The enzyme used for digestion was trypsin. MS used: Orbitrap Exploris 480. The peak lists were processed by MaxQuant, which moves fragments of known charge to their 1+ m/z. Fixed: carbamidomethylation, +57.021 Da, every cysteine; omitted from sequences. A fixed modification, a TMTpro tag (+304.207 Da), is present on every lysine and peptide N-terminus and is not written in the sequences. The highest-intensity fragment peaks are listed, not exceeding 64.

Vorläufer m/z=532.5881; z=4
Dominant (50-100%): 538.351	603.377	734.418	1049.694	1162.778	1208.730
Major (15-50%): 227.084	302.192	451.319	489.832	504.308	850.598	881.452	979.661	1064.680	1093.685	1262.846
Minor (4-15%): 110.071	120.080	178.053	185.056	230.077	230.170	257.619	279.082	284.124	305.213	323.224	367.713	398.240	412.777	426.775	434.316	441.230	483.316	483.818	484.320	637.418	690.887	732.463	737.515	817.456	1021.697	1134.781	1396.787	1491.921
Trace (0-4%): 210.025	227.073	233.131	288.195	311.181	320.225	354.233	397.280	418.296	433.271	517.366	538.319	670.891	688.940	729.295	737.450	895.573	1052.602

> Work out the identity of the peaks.
451.319 (y1 +K) | 538.351 (y2 +S) | 637.418 (y3 +V) | 737.515 (b1 +K) | 850.598 (b2 +L) | 489.832 (b3²⁺ +Q) | 1049.694 (b4 +A) | 1162.778 (b5 +L) | 688.940 (b7²⁺ +VD) | 737.450 (b8-NH3²⁺) | 1021.697 (a4) | 1134.781 (a5) | 305.213 (whole tag)

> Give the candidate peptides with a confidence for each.
1. KLQALVDNVSK - very high, 99%

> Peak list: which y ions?
y1, y2 and y3.

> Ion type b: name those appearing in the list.
b1, b2, b3, b4, b5 and b7.